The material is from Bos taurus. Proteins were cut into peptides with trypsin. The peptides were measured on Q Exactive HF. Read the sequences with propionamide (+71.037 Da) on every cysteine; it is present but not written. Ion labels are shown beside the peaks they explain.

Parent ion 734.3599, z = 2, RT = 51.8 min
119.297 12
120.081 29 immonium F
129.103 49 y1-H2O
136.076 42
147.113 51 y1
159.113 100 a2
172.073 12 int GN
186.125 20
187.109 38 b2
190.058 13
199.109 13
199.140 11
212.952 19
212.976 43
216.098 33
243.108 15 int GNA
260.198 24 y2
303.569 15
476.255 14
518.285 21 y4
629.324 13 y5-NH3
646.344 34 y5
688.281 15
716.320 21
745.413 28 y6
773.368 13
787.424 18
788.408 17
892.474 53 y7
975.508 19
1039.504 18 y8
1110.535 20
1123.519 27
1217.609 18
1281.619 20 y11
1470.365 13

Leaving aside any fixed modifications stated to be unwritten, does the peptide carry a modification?
Yes, it is modified: oxidation on M6.

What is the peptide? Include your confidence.
SVGNAM[Oxidation]FVQEELK (confidence 0.99)

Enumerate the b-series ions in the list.
b2.

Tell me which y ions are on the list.
y1, y2, y4, y5, y6, y7, y8 and y11.

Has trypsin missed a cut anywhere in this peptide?
None were missed.